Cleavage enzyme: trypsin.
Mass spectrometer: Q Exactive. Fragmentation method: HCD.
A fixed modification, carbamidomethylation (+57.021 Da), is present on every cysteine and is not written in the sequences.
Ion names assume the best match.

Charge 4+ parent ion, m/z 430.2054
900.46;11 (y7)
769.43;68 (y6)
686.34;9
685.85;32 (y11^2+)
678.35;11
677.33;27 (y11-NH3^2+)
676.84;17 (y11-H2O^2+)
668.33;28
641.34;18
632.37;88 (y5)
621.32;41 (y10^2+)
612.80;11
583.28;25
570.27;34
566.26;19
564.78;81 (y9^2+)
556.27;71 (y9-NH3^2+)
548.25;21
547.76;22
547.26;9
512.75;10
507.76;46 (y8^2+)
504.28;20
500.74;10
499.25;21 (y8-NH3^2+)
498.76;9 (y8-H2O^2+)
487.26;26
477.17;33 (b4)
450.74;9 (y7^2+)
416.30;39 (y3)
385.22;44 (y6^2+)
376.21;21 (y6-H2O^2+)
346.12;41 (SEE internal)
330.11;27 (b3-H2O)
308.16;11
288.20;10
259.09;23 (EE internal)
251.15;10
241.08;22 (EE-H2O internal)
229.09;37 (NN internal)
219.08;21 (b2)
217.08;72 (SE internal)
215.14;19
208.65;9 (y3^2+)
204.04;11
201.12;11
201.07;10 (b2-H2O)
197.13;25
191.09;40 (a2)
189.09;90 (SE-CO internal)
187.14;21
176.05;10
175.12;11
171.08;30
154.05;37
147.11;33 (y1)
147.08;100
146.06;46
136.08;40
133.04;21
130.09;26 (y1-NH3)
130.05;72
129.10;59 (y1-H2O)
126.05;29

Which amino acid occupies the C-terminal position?
Lysine, i.e. K.

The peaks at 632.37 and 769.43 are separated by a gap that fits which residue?
Between the peaks lies a gap of 137.06, matching histidine (H), for which the residue mass is 137.06.

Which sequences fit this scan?
MSEEINNMHSELRK
Match confidence: 99%